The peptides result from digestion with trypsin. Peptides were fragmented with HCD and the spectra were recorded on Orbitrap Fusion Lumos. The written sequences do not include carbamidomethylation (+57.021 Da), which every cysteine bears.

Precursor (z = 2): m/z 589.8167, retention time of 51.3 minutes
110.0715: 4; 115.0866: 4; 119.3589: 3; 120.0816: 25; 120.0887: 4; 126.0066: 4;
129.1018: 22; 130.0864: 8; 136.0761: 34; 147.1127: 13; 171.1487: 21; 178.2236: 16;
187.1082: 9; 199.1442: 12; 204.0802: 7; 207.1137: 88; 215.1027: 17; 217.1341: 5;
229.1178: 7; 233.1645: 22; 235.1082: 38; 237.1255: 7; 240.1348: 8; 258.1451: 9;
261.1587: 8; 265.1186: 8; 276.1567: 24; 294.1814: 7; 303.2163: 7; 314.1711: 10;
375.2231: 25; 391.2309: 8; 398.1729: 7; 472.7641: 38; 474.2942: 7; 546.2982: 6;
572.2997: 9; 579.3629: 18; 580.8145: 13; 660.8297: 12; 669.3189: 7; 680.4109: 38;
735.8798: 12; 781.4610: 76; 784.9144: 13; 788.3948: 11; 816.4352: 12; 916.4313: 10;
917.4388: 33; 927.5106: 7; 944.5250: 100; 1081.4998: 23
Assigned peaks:
147.1127	y1 +K
303.2163	y2 +R
579.3629	y4 +YL
680.4109	y5 +T
781.4610	y6 +T
391.2309	y6 2+
944.5250	y7 +Y
472.7641	y7 2+
546.2982	y8 2+ +F
235.1082	b2 +SF
398.1729	b3 +Y
129.1018	y1-H2O
130.0864	y1-NH3
207.1137	a2
580.8145	prec-H2O 2+
237.1255	int YT-CO
265.1186	int YT
120.0816	imm. F
136.0761	imm. Y
Top hit: SFYTTYLRK (confidence 0.99)
Monoisotopic mass: 1177.6132 Da | Precursor error: +4.8 ppm | Matched intensity: 59% | Order not fixed by the main ion series: Y6-L7